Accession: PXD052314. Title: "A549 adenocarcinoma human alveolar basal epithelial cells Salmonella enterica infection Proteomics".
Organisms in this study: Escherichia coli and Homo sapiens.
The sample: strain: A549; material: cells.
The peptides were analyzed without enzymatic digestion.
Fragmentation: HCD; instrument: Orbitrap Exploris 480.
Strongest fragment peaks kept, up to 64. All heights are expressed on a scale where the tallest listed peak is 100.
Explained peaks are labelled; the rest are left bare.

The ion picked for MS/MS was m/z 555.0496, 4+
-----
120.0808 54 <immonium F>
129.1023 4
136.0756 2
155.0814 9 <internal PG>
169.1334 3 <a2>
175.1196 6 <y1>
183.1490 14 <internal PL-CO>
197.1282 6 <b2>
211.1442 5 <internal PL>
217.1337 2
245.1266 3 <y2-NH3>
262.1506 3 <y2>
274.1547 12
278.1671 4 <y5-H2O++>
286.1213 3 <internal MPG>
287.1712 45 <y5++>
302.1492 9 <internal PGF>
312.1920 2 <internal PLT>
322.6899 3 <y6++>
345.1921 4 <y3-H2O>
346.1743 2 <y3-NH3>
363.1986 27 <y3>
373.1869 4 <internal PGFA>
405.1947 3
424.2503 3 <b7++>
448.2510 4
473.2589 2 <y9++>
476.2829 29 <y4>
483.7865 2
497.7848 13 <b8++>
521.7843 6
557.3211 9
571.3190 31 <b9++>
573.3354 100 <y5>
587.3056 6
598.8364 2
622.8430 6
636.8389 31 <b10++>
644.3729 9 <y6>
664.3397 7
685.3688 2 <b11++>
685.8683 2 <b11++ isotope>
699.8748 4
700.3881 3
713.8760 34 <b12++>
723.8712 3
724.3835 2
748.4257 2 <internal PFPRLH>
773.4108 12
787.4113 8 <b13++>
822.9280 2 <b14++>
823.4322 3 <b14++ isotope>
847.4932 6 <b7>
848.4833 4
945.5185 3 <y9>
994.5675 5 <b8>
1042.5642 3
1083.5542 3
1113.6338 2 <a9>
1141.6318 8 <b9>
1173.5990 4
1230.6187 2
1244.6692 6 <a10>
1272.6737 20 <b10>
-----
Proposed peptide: VPFPRLHFFMPGFAPLTSR
Confidence: 0.99
Calculated monoisotopic mass: 2216.1717 Da; Error: -1.1 ppm; Intensity explained: 84%; Cleavages seen: 13 of 18; Observed mass: 2216.169 Da; Order not shown by the fragments: V1-P2, F3-H7